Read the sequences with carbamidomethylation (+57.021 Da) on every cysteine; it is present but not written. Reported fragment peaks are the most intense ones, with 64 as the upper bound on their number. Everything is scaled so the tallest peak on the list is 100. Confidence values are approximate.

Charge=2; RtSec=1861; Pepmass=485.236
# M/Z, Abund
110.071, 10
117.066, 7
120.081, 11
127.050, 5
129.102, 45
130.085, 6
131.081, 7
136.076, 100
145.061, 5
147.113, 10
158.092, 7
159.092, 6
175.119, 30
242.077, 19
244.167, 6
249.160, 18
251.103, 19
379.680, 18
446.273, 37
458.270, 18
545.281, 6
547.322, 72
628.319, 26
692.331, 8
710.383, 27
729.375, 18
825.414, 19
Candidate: GSDYTGTIR - 99%
Mods: none | Elemental formula: C40H64N12O16 | Monoisotopic mass: 968.4563 Da | Share of listed intensity explained: 58% | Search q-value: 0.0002 | Neutral mass: 968.457 Da | Residues the ladder does not order: G1-S2, G6-I8
Fragment matches:
117.066 → a2
127.050 → b2-H2O
136.076 → Imm-Y
145.061 → b2
158.092 → y1-NH3
175.119 → y1
242.077 → b3-H2O
446.273 → y4
547.322 → y5
710.383 → y6
825.414 → y7

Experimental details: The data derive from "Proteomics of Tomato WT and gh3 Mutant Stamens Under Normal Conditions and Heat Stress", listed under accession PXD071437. Origin (species): Solanum lycopersicum. Sample details: strain: Micro-Tom; material: stamens from 10 mm floral buds. The digesting enzyme was trypsin. Source instrument: Q Exactive.